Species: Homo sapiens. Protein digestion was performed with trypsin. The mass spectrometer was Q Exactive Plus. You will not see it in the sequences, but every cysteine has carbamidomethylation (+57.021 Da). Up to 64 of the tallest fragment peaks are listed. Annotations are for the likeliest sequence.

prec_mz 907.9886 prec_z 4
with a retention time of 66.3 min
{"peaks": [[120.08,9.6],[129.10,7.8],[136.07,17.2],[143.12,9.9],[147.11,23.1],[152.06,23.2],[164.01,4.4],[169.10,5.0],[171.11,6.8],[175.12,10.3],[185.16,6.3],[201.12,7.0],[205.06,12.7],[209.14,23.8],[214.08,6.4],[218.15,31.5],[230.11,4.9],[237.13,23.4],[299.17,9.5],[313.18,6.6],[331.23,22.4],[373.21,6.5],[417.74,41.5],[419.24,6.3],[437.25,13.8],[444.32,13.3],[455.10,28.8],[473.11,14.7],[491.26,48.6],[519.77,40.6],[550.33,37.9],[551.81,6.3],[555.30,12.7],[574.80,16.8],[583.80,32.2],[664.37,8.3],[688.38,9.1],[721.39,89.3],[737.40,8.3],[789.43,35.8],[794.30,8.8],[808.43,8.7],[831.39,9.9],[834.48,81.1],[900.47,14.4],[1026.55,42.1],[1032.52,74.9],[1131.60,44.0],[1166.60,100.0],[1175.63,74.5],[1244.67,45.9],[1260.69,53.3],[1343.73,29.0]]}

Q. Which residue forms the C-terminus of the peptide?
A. Lysine (K)

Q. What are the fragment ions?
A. 147.11 = y1 +K, 218.15 = y2 +A, 331.23 = y3 +L, 444.32 = y4 +I, 688.38 = y6 +ED, 789.43 = y7 +T, 1032.52 = y9 +DQ, 1131.60 = y10 +V, 1244.67 = y11 +L, 1343.73 = y12 +V, 1026.55 = y20²⁺, 1175.63 = y23²⁺ +AQV, 1260.69 = y25²⁺ +GI, 237.13 = b2 +HV, 437.25 = b4 +TV, 550.33 = b5 +I, 664.37 = b7 +GG, 721.39 = b8 +G, 834.48 = b9 +L, 417.74 = b9²⁺, 491.26 = b10²⁺ +M[Oxidation], 519.77 = b11²⁺ +G, 555.30 = b12²⁺ +A, 1166.60 = b13 +G, 583.80 = b13²⁺, 129.10 = y1-H2O, 201.12 = y2-NH3, 900.47 = y8-NH3, 419.24 = b4-H2O, 574.80 = b13-H2O²⁺, 209.14 = a2, 143.12 = internal IG-CO, 171.11 = internal IG, 205.06 = internal M[Oxidation]G, 230.11 = internal QT, 299.17 = internal AQV, 313.18 = internal IAQ

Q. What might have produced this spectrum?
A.
  HVTVIGGGLM[Oxidation]GAGIAQVAAATGHTVVLVDQTEDILAK (prob. 0.99)

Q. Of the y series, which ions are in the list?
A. y1, y2, y3, y4, y6, y7, y9, y10, y11, y12, y20, y23 and y25.